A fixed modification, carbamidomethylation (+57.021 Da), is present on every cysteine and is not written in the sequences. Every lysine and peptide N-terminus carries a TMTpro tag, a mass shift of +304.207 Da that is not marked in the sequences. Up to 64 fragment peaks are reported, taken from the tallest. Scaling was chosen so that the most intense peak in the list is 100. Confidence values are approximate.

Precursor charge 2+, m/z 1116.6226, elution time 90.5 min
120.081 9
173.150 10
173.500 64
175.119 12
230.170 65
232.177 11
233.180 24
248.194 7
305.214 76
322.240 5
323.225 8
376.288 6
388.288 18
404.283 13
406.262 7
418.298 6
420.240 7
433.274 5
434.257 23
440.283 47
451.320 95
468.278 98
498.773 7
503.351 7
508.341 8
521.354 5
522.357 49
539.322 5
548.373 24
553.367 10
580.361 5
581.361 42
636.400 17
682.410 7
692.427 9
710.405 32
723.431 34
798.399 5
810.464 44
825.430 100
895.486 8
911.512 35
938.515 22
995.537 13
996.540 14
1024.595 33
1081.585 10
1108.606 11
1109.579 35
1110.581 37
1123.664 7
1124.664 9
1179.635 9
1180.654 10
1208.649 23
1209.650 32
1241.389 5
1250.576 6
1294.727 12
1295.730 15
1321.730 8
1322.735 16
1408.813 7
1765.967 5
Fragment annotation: 305.21 [tag ion] | 440.28 [a1] | 451.32 [y1] | 468.28 [b1] | 522.36 [y2] | 553.37 [a2] | 581.36 [b2] | 636.40 [y3] | 682.41 [a3] | 710.41 [b3] | 723.43 [y4] | 810.46 [y5] | 825.43 [b4] | 911.51 [y6] | 938.52 [b5] | 995.54 [b6] | 996.54 [b6 M+1] | 1024.60 [y7] | 1081.59 [a7] | 1109.58 [b7] | 1110.58 [b7 M+1] | 1123.66 [y8] | 1124.66 [y8 M+1] | 1180.65 [a8] | 1208.65 [b8] | 1209.65 [b8 M+1] | 1294.73 [y10] | 1295.73 [y10 M+1] | 1321.73 [b9]
Match: YLEDLGNVLTSSNAK (prob. 99%)
Mods: only the fixed ones; Elemental formula: C86[13C]14H164N20[15N]4O32; Error: +0.5 ppm; Protein match: Acyl-CoA-binding domain-containing protein 5 (Acbd5, A0A8I6AH07); Organism: Rattus norvegicus; Precursor neutral mass: 2231.231 Da; Order taken from the database: none

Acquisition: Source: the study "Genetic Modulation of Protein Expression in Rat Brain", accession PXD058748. Material from Rattus norvegicus was analysed. The sample: material: whole brain. For digestion, trypsin was used. Instrument: Orbitrap Fusion; fragmentation: HCD.